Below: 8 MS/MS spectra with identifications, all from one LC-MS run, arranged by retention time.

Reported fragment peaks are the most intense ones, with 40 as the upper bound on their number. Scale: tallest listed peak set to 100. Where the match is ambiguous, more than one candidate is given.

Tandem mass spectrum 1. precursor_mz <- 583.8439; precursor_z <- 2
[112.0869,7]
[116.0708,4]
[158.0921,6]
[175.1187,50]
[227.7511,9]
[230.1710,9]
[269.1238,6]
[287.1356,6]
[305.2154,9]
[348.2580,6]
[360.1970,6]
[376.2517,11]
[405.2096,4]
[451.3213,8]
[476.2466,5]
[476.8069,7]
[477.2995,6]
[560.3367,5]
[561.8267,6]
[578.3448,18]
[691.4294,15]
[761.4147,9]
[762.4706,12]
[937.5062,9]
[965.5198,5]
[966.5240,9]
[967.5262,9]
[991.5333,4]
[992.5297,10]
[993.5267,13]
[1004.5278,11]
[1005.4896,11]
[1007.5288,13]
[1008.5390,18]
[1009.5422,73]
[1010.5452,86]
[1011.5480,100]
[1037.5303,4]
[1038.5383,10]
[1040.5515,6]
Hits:
1. [TMTpro]-TATIATER 90%
Molecular formula: C43[13C]7H88N12[15N]2O17
Calculated mass: 1165.6627 Da
Explained intensity: 25%
Backbone bonds with an ion: 6 of 7
Protein match: DNA-binding protein SATB1 (SATB1, Q01826)
Location: 476-483
Identified fragments:
112.0869  immonium R-NH3
158.0921  y(1)-NH3
175.1187  y(1)
287.1356  y(2)-NH3
305.2154  cleaved tag
405.2096  y(3)
476.2466  y(4)
477.2995  b(2)
560.3367  b(3)-H2O
578.3448  b(3)
691.4294  b(4)
761.4147  y(7)
762.4706  b(5)

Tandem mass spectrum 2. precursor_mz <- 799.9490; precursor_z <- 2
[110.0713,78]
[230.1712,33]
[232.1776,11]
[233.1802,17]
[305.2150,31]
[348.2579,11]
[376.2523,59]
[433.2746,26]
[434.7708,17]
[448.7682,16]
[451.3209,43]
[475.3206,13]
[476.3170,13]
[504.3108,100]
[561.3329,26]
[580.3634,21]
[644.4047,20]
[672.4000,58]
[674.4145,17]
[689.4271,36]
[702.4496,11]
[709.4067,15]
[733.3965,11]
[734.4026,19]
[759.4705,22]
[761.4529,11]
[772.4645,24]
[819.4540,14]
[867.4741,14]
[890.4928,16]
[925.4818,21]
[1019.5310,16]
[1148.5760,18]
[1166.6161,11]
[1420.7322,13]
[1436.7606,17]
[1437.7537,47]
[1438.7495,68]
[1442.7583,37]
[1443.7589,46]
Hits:
1. [TMTpro]-QQLSEEEK[TMTpro] 90%
Molecular formula: C56[13C]14H117N13[15N]4O24
Calculated mass: 1597.8808 Da
Explained intensity: 25%
Backbone bonds with an ion: 7 of 7
Identified fragments:
305.2150  cleaved tag
433.2746  b(1)
451.3209  y(1)
561.3329  b(2)
580.3634  y(2)
674.4145  b(3)
709.4067  y(3)
761.4529  b(4)
890.4928  b(5)
925.4818  y(5)
1019.5310  b(6)
1148.5760  b(7)
1166.6161  y(7)

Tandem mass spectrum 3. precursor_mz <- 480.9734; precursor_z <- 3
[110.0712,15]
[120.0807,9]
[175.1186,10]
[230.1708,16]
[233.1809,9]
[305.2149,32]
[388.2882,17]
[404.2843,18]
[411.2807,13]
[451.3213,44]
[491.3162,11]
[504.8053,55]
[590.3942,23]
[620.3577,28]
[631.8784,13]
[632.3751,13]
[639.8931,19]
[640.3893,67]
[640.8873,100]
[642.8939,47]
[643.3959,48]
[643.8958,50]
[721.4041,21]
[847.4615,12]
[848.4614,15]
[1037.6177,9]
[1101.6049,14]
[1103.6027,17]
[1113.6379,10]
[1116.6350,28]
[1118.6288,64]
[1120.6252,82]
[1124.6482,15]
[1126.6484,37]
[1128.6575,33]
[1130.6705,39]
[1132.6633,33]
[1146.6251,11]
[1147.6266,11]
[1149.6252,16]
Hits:
1. [TMTpro]-VSETIRK[TMTpro] 90%
Molecular formula: C51[13C]14H115N13[15N]4O18
Calculated mass: 1439.8957 Da
Explained intensity: 17%
Backbone bonds with an ion: 5 of 6
Protein match: Sodium-dependent phosphate transporter 1 (SLC20A1, Q8WUM9)
Location: 81-87
Identified fragments:
305.2149  cleaved tag
404.2843  b(1)
411.2807  y(4)^2
451.3213  y(1)
491.3162  b(2)
590.3942  y(2)-NH3
620.3577  b(3)
721.4041  b(4)

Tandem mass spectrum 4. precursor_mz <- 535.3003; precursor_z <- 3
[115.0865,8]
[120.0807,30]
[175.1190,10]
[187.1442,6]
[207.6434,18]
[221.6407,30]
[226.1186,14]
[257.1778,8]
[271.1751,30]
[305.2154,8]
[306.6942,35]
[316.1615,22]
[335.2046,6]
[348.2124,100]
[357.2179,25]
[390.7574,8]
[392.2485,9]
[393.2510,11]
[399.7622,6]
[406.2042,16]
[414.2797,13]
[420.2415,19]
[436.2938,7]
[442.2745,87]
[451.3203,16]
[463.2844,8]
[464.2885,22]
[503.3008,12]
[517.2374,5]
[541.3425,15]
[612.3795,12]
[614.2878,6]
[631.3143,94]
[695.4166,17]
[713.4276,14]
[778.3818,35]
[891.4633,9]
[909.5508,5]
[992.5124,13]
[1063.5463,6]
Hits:
1. [TMTpro]-HVATIFPQSGSR 99%
Molecular formula: C65[13C]7H115N19[15N]2O20
Calculated mass: 1602.8803 Da
Explained intensity: 79%
Backbone bonds with an ion: 8 of 11
Protein match: Exophilin-5 (EXPH5, Q8NEV8)
Location: 1615-1626
Identified fragments:
120.0807  immonium F
175.1190  y(1)
221.6407  b(1)^2
226.1186  PQ internal
271.1751  b(2)^2
305.2154  cleaved tag
306.6942  b(3)^2
316.1615  y(6)^2
348.2124  b(4)-H2O^2
357.2179  b(4)^2
406.2042  y(4)
414.2797  a(1)
442.2745  b(1)
517.2374  y(5)-NH3
541.3425  b(2)
612.3795  b(3)
614.2878  y(6)-NH3
631.3143  y(6)
695.4166  b(4)-H2O
713.4276  b(4)
778.3818  y(7)
891.4633  y(8)
992.5124  y(9)
1063.5463  y(10)

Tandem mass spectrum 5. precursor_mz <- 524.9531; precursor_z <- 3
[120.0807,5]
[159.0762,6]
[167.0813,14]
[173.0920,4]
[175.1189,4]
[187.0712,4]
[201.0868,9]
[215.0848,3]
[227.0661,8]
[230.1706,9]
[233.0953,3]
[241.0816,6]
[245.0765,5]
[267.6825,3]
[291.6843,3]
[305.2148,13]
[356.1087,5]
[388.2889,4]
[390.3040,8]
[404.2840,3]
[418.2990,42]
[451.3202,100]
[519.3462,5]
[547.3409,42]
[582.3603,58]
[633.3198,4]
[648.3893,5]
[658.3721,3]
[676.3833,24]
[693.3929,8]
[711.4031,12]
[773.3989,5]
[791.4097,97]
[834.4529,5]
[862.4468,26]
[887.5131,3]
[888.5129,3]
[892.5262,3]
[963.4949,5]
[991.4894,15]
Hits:
1. [TMTpro]-LEEDAEMK[TMTpro] 99%
Molecular formula: C55[13C]14H115N11[15N]4O23S
Calculated mass: 1571.8362 Da
Explained intensity: 88%
Backbone bonds with an ion: 7 of 7
Protein match: Lupus La protein (SSB, P05455)
Location: 217-224
Identified fragments:
159.0762  DA-CO internal
173.0920  AE-CO internal
187.0712  DA internal
201.0868  AE internal
227.0661  ED-H2O internal
245.0765  ED internal
291.6843  y(2)^2
305.2148  cleaved tag
390.3040  a(1)
418.2990  b(1)
451.3202  y(1)
519.3462  a(2)
547.3409  b(2)
582.3603  y(2)
648.3893  a(3)
658.3721  b(3)-H2O
676.3833  b(3)
693.3929  y(3)-H2O
711.4031  y(3)
773.3989  b(4)-H2O
791.4097  b(4)
834.4529  a(5)
862.4468  b(5)
963.4949  a(6)
991.4894  b(6)

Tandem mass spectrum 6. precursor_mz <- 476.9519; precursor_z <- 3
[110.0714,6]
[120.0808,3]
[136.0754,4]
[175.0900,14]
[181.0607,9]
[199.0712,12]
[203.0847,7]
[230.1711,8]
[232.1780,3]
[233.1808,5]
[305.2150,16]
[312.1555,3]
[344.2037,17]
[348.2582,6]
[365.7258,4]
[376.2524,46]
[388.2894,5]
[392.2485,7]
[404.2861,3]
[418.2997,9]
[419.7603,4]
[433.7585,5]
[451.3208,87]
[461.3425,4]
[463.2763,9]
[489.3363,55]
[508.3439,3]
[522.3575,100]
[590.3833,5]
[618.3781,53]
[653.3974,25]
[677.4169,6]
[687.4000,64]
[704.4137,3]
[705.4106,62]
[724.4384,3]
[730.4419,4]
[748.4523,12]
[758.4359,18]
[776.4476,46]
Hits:
1. [TMTpro]-ALESAMAK[TMTpro] 99%
Molecular formula: C50[13C]14H111N11[15N]4O18S
Calculated mass: 1427.8303 Da
Explained intensity: 83%
Backbone bonds with an ion: 7 of 7
Protein match: Ras GTPase-activating-like protein IQGAP3 (IQGAP3, Q86VI3)
Location: 653-660
Identified fragments:
175.0900  AM-CO internal
203.0847  AM internal
305.2150  cleaved tag
348.2582  a(1)
376.2524  b(1)
451.3208  y(1)
461.3425  a(2)
489.3363  b(2)
522.3575  y(2)
590.3833  a(3)
618.3781  b(3)
653.3974  y(3)
677.4169  a(4)
687.4000  b(4)-H2O
705.4106  b(4)
724.4384  y(4)
748.4523  a(5)
758.4359  b(5)-H2O
776.4476  b(5)

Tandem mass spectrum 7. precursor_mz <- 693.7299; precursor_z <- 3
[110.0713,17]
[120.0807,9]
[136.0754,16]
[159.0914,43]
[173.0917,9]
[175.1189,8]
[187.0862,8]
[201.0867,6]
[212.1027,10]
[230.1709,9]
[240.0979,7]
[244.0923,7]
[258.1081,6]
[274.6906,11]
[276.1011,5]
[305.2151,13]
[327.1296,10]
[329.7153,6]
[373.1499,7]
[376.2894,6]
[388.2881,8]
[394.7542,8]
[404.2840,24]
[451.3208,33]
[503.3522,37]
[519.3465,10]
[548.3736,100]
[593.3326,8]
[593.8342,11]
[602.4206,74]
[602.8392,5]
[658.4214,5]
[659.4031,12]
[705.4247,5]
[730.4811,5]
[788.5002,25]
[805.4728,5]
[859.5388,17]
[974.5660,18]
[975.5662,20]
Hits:
1. [TMTpro]-VVVWADQTAEQPK[TMTpro] 99%
Molecular formula: C82[13C]14H153N19[15N]4O27
Calculated mass: 2078.1657 Da
Explained intensity: 76%
Backbone bonds with an ion: 9 of 12
Protein match: Kinesin-like protein KIF18A (KIF18A, Q8NI77)
Location: 613-625
Identified fragments:
159.0914  immonium W
173.0917  TA internal
201.0867  AE internal
240.0979  EQ-H2O internal
244.0923  DQ internal
258.1081  EQ internal
274.6906  y(2)^2
305.2151  cleaved tag
373.1499  WAD internal
376.2894  a(1)
404.2840  b(1)
451.3208  y(1)
503.3522  b(2)
548.3736  y(2)
602.4206  b(3)
658.4214  y(3)-H2O
659.4031  y(3)-NH3
788.5002  b(4)
805.4728  y(4)
859.5388  b(5)
974.5660  b(6)
975.5662  b(6) M+1

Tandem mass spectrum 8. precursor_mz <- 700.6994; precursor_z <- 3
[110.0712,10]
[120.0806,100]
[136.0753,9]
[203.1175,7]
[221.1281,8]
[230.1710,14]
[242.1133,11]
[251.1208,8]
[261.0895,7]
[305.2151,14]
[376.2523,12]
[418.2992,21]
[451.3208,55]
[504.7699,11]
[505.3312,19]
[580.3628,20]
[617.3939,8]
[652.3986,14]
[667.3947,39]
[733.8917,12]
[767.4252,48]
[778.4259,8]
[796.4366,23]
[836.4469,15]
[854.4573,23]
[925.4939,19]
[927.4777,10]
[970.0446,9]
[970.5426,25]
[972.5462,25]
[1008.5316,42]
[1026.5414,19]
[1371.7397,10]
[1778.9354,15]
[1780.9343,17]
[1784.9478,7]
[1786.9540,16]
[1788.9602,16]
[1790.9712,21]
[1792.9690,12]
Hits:
1. [TMTpro]-LSFDSATFMESEK[TMTpro] 99%
Molecular formula: C81[13C]14H148N16[15N]4O30S
Calculated mass: 2099.0742 Da
Explained intensity: 64%
Backbone bonds with an ion: 12 of 12
Protein match: Calcineurin-binding protein cabin-1 (CABIN1, Q9Y6J0)
Location: 456-468
Identified fragments:
120.0806  immonium F
261.0895  ME internal
305.2151  cleaved tag
418.2992  b(1)
451.3208  y(1)
505.3312  b(2)
580.3628  y(2)
652.3986  b(3)
667.3947  y(3)
767.4252  b(4)
778.4259  y(4)-H2O
796.4366  y(4)
836.4469  b(5)-H2O
854.4573  b(5)
925.4939  b(6)
927.4777  y(5)
1008.5316  b(7)-H2O
1026.5414  b(7)

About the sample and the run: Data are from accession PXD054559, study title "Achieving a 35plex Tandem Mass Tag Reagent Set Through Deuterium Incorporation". This one is from Homo sapiens. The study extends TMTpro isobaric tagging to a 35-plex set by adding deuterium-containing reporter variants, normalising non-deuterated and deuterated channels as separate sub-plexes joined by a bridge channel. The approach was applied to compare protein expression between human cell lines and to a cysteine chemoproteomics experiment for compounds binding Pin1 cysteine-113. Digestion of the proteins employed trypsin. Tandem mass spectra were obtained by HCD.